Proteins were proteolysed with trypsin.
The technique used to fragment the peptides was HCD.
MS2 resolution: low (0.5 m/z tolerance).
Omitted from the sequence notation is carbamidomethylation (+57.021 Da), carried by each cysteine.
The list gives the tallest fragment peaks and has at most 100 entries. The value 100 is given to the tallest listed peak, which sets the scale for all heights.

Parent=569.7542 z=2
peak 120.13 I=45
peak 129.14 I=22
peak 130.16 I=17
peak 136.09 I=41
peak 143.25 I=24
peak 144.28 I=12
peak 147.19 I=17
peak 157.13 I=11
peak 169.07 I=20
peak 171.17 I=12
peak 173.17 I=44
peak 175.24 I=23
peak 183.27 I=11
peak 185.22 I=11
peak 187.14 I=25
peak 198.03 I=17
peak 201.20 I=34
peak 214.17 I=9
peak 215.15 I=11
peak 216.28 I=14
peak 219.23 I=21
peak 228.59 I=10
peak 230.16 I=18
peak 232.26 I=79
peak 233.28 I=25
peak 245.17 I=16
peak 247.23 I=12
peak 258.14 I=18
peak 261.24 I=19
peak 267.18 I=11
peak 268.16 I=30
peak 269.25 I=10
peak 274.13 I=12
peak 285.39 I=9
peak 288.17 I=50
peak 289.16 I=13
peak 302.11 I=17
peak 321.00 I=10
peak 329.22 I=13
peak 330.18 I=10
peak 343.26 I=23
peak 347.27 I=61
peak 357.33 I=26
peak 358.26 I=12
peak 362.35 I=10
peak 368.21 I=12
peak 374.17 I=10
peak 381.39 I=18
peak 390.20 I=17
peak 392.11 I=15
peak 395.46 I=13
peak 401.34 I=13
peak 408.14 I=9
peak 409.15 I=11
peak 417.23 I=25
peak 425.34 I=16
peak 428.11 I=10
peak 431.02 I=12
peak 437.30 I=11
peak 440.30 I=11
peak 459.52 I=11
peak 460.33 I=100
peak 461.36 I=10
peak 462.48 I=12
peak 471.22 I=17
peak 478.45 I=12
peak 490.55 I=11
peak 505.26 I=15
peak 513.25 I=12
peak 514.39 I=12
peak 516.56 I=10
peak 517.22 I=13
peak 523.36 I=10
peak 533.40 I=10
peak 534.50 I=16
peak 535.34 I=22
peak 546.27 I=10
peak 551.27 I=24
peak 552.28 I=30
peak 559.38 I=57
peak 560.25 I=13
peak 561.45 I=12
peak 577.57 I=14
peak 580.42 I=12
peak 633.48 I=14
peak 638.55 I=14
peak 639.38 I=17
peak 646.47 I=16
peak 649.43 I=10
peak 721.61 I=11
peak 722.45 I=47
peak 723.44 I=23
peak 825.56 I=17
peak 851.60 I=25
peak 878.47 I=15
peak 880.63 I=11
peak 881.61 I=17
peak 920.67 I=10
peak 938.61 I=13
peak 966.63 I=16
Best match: DGDEYVIN[Deamidated]GR
Estimated confidence: 99%
Modifications: deamidation on N8; Chemical formula: C47H71N13O20; Monoisotopic mass: 1137.4938 Da; Error: +0.0 ppm; Matched intensity: 33%; Bonds covered: 8 of 9; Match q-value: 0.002; Neutral mass: 1137.494 Da; Order not shown by the fragments: D1-G2
Fragment matches:
mz,ion
136.09,Imm-Y
173.17,b2
175.24,y1
232.26,y2
288.17,b3
329.22,y3-H2O
347.27,y3
417.23,b4
460.33,y4
461.36,y4 iso1
559.38,y5
560.25,y5 iso1
722.45,y6
723.44,y6 iso1
851.60,y7
966.63,y8